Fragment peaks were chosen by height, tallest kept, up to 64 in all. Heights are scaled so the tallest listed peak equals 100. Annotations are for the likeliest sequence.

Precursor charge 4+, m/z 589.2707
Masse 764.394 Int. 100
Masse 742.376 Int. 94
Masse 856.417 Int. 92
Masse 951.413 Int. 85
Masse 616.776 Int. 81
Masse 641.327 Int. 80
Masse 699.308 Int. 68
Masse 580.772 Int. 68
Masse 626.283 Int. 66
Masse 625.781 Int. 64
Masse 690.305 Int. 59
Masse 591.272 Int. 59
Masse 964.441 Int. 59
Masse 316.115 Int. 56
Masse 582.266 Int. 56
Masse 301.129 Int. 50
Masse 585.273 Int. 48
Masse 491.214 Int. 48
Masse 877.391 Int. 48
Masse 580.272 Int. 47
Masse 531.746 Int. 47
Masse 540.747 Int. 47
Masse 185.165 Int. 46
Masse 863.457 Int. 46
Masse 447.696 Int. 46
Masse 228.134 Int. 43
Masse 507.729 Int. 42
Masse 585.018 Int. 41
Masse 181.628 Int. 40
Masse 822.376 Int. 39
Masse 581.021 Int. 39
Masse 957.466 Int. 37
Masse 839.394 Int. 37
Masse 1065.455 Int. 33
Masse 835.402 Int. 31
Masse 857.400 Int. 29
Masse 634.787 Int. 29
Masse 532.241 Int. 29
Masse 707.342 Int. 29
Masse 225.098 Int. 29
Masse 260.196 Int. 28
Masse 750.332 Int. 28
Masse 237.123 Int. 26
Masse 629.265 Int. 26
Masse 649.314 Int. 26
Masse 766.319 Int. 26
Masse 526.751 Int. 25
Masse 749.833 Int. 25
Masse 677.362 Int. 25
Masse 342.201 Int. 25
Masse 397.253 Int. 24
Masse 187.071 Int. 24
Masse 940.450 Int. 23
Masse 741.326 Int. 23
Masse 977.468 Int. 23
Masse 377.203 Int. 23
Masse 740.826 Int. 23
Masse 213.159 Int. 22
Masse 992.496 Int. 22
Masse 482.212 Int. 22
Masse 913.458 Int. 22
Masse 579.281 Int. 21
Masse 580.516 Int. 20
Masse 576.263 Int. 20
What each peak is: y2 +IK = 260.20; y3 +H = 397.25; y5 +DE = 641.33; y6 +T = 742.38; y7 +N = 856.42; y8 +T = 957.47; b2 +HS = 225.10; b5 +FQE = 629.27; b6 +H = 766.32; b7²⁺ +Q = 447.70; b8²⁺ +S = 491.21; b9²⁺ +V = 540.75; b10²⁺ +T = 591.27; b11²⁺ +S = 634.79; b12²⁺ +E = 699.31; b13²⁺ +T = 749.83; y7-NH3 = 839.39; b4-H2O = 482.21; b9-H2O²⁺ = 531.75; b10-H2O²⁺ = 582.27; b11-H2O²⁺ = 625.78; b12-H2O²⁺ = 690.31; b13-H2O²⁺ = 740.83; b13-NH3²⁺ = 741.33; precursor-NH3⁴⁺ = 585.02; precursor-NH3⁴⁺ 13C = 585.27; b11-H2O²⁺ 13C = 626.28; b13²⁺ 13C = 750.33
Candidate: HSFQEHQSVTSETNTDEHIK (prob. 99%)
Modified residues: none
Formula: C98H148N30O38
Monoisotopic mass: 2353.0571 Da
Intensity explained: 48%
Bond coverage: 14 of 19
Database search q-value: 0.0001
Protein: rRNA-processing protein EBP2 (EBP2, P36049)
Taxon: Saccharomyces cerevisiae
Neutral mass: 2353.054 Da
Order not shown by the fragments: H1-S2, F3-E5, D16-E17, I19-K20

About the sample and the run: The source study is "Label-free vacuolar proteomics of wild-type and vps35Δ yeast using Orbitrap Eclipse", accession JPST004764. The sample under study is from Saccharomyces cerevisiae. Recorded for this sample: strain: BY4741; material: isolated vacuoles; genotype: vps35 deletion; time: stationary phase. Cleavage enzyme: trypsin. Which instrument and fragmentation? Orbitrap Eclipse and HCD.